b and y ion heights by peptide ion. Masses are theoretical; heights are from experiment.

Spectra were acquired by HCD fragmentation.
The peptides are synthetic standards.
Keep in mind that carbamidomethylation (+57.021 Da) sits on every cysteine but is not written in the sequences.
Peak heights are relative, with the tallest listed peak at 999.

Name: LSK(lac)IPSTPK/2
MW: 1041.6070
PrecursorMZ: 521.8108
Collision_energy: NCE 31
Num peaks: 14
147.113 170 y1+
201.123 123 b2+
244.166 348 y2+
345.213 73 y3+
401.239 277 b3+
421.753 15 y7++
432.245 31 y4+
448.758 6 b8++
465.269 34 y8++
514.324 47 b4+
529.298 999 y5+
642.382 261 y6+
842.498 147 y7+
929.530 229 y8+

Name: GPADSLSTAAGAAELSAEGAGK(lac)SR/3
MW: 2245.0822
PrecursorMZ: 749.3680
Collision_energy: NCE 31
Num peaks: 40
155.081 158 b2+
175.119 255 y1+
226.119 71 b3+
260.148 69 y4++
262.151 256 y2+
295.666 44 y5++
324.177 30 y6++
341.146 124 b4+
388.698 22 y7++
424.217 108 y8++
428.178 120 b5+
462.267 128 y3+
467.733 8 y9++
519.289 608 y4+
524.275 58 y10++
541.262 109 b6+
590.326 292 y5+
624.315 7 y12++
628.294 45 b7+
647.347 999 y6+
729.341 35 b8+
759.381 64 y16++
776.390 602 y7+
800.378 86 b9+
847.427 451 y8+
871.416 51 b10+
928.437 213 b11+
934.459 769 y9+
953.479 7 y20++
999.474 116 b12+
1036.493 8 b23++
1047.543 156 y10+
1070.511 50 b13+
1176.585 109 y11+
1199.554 207 b14+
1247.623 21 y12+
1312.638 21 b15+
1318.660 8 y13+
1375.681 20 y14+
1446.718 10 y15+

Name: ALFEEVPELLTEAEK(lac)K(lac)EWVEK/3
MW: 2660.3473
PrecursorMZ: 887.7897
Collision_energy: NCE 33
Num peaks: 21
147.113 600 y1+
185.128 496 b2+
276.155 772 y2+
332.197 236 b3+
375.224 648 y3+
461.239 220 b4+
545.793 57 y7++
561.303 999 y4+
590.282 404 b5+
689.350 476 b6+
690.346 847 y5+
890.462 708 y6+
915.446 161 b8+
1028.530 210 b9+
1090.578 537 y7+
1141.614 62 b10+
1219.620 457 y8+
1290.658 549 y9+
1419.700 248 y10+
1520.748 416 y11+
1633.832 117 y12+